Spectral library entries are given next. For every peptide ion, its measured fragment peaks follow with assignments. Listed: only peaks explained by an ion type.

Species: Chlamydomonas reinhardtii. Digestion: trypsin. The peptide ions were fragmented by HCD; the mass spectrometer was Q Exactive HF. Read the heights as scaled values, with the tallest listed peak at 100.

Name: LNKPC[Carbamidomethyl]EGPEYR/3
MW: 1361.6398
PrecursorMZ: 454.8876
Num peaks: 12
136.076 24 imm Y
175.119 55 y1
282.641 24 y4^2+
338.182 66 y2
467.225 16 y3
504.215 38 y8^2+
564.274 23 y4
568.262 16 y9^2+
621.300 55 y5
750.339 20 y6
910.362 26 y7
1007.425 100 y8
Est. probability: 99%